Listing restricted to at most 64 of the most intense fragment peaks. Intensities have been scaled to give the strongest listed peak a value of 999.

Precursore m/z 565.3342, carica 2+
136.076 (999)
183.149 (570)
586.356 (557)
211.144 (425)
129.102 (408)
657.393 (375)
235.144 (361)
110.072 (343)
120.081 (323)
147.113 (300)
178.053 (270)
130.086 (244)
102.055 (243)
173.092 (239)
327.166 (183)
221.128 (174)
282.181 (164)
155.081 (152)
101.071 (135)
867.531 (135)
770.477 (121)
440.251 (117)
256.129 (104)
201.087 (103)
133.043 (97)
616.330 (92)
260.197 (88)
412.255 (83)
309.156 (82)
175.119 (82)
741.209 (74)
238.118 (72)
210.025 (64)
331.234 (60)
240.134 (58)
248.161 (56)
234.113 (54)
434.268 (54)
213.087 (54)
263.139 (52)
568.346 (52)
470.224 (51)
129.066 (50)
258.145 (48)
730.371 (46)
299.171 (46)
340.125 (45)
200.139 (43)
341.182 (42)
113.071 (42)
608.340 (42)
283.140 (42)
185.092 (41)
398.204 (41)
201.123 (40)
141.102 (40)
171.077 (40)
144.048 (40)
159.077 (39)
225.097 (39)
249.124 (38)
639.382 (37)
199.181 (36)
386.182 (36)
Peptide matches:
1. VYPLAPGTALK, 0.99
Modified residues: none | Molecular formula: C54H88N12O14 | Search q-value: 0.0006 | Measured neutral mass: 1128.654 Da | Peptide ends: one end was not made by the enzyme
Interpreted peaks: 129.10 y1-H2O, 130.09 y1-NH3, 136.08 immonium Y, 147.11 y1, 235.14 a2, 238.12 PGT-H2O internal, 256.13 PGT internal, 260.20 y2, 263.14 b2, 282.18 PLA internal, 327.17 APGT internal, 331.23 y3, 434.27 y9++, 440.25 PGTAL internal, 568.35 y6-H2O, 586.36 y6, 639.38 y7-H2O, 657.39 y7, 770.48 y8, 867.53 y9

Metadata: Origin (species): Rattus norvegicus. Scent marks, urine or clitoral gland extracts diluted in 25 mM ammonium bicarbonate, in-solution trypsin digestion; nanoLC C18 (50 cm) 3-40% acetonitrile gradient, Q Exactive or Q Exactive HF, DDA top-10 HCD, label-free quantification. Recorded for this sample: method: nanoLC-MS/MS, data-dependent acquisition, label-free. The protease used was trypsin.